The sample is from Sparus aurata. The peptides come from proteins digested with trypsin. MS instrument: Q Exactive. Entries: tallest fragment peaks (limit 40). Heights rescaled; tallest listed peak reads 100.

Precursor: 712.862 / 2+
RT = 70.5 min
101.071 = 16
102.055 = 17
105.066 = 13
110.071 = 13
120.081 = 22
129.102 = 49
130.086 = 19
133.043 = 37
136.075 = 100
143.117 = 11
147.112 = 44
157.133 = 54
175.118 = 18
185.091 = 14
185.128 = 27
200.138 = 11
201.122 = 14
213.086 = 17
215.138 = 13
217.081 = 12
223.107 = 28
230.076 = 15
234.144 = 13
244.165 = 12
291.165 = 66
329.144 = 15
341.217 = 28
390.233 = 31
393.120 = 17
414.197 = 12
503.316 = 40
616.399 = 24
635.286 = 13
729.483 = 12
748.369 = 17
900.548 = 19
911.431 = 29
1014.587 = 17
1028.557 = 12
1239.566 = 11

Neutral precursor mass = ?
1423.709 Da. Working: subtract the proton mass 1.00728 from the m/z, then multiply by 2.

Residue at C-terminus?
It is lysine (K).

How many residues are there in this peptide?
Its length is 13 residues.

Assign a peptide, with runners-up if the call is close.
1. YSC[Carbamidomethyl]NGNLILVGSK - confident, 99%

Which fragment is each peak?
147.11: y1; 234.14: y2; 291.17: y3; 390.23: y4; 503.32: y5; 616.40: y6; 729.48: y7; 900.55: y9; 1014.59: y10; 129.10: y1-H2O; 130.09: y1-NH3; 393.12: b3-H2O; 223.11: a2; 341.22: int NLI; 133.04: Imm-C(cam); 136.08: Imm-Y

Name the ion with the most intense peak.
Peak at m/z 136.075, assigned Imm-Y: the immonium ion of tyrosine.

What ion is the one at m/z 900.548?
The ion y9 accounts for m/z 900.548: the last 9 residues (GNLILVGSK), charge 1+.

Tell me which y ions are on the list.
y1, y2, y3, y4, y5, y6, y7, y9 and y10.